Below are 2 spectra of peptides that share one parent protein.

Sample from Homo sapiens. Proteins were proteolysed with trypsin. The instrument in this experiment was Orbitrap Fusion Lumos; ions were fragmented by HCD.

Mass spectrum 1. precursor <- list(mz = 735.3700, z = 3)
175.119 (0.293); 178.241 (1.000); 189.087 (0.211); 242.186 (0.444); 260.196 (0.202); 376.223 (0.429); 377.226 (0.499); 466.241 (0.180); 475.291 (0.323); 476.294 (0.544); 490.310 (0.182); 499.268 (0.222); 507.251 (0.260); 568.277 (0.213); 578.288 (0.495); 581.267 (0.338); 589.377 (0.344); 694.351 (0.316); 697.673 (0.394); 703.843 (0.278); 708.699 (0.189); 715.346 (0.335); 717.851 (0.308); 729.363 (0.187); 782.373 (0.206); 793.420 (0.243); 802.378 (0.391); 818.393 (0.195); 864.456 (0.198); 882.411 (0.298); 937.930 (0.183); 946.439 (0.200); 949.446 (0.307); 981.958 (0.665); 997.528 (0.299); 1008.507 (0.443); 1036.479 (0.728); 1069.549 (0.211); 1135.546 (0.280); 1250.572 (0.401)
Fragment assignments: 175.119 (y1 +R); 507.251 (y5); 578.288 (y6 +A); 715.346 (y7 +H); 802.378 (y8 +S); 949.446 (y9 +F); 1036.479 (y10 +S); 1135.546 (y11 +V); 568.277 (y11++); 1250.572 (y12 +D); 717.851 (y14++ +AL); 782.373 (y15++ +E); 882.411 (y17++ +EA); 946.439 (y18++ +Q); 981.958 (y19++ +A); 697.673 (y20+++ +K); 242.186 (b2 +LK); 1069.549 (b10); 937.930 (y18-NH3++); 729.363 (precursor-H2O+++)
Call: LKAQEAEALDVSFSHASSSAR
ID confidence: 0.99

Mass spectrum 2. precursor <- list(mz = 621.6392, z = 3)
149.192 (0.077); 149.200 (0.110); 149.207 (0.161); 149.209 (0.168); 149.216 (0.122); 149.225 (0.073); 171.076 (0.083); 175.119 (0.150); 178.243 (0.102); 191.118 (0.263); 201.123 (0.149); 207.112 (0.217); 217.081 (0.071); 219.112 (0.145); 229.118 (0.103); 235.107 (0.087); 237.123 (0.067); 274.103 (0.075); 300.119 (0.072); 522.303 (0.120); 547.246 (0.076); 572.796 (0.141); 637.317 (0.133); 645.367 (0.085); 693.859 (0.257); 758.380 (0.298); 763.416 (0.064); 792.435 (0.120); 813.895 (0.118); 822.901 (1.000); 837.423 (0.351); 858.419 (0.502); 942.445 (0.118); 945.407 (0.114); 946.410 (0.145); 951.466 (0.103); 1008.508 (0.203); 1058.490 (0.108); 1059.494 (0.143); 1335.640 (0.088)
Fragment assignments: 175.119 (y1 +R); 572.796 (y8++); 637.317 (y9++ +E); 693.859 (y10++ +L); 758.380 (y11++ +E); 822.901 (y12++ +E); 858.419 (y13++ +A); 219.112 (b2 +FA); 813.895 (y12-H2O++); 191.118 (a2)
Call: FAEELEWERQEIQR
ID confidence: 0.99

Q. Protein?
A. Protein piccolo (PCLO, Q9Y6V0).